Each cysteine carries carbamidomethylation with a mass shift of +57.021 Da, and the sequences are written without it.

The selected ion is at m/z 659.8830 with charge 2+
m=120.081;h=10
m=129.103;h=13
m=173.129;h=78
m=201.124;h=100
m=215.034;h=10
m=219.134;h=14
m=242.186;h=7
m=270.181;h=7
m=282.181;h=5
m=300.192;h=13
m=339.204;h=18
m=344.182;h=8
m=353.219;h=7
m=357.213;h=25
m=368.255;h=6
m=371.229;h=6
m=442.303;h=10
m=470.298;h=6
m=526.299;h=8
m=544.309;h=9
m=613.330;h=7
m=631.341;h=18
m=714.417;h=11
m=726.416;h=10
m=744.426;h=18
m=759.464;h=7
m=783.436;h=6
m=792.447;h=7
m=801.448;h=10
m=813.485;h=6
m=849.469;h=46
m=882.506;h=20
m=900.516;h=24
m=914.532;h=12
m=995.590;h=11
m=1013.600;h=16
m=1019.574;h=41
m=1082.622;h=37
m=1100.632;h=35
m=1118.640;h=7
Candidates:
1) SLVGLGGTKSISIS (99%)
Modifications: none; Elemental formula: C57H103N15O20; Calculated monoisotopic mass: 1317.7504 Da; Mass error: +0.8 ppm; Cleavages seen: 9 of 13; Source protein: Keratin, type II cytoskeletal 2 epidermal (KRT2, P35908); Measured neutral mass: 1317.751 Da; Order not shown by the fragments: S1-L2, G7-K9, I13-S14
Peak assignments:
201.12 b2
173.13 a2
849.47 y9
1019.57 y11
1082.62 b12-H2O
1100.63 b12
357.21 b4
900.52 b10
882.51 b10-H2O
339.20 b4-H2O
1013.60 b11
219.13 y2
300.19 b3
995.59 b11-H2O
442.30 a5
792.45 y8
270.18 int. LVG
1118.64 y12
813.49 b9
470.30 b5
282.18 b3-H2O

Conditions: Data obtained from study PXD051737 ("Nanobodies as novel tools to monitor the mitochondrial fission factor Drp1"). The specimen is from Homo sapiens. Recorded for this sample: strain: HEK293; material: cell lysate pull-down (bound fraction); extract: nanotrap immunoprecipitation. The enzyme used for digestion was trypsin. Instrument | Q Exactive HF. These are deconvoluted peaks, so an ion of higher charge, the precursor included, can appear at its 1+ m/z.